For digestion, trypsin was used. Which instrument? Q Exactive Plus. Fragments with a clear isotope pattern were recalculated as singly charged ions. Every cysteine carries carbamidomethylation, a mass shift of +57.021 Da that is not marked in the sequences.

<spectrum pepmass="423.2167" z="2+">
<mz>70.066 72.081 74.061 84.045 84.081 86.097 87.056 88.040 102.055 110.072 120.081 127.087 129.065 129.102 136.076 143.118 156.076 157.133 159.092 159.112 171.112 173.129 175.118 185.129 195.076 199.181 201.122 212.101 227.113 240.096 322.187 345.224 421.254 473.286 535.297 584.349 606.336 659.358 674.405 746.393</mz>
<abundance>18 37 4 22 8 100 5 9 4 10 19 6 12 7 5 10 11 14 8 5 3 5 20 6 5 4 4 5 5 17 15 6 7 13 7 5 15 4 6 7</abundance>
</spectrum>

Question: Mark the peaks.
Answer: 72.081 imm. V | 84.045 a1 | 87.056 imm. N | 120.081 imm. F | 175.118 y1 | 212.101 a2 | 240.096 b2 | 322.187 y2 | 421.254 y3 | 535.297 y4 | 606.336 y5

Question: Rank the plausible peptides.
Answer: (-17.03)-QQANVFR - 0.99

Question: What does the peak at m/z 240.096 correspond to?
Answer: Ion b2 is the peak at m/z 240.096: the first 2 residues (QQ), charge 1+.

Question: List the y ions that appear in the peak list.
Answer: y1, y2, y3, y4 and y5.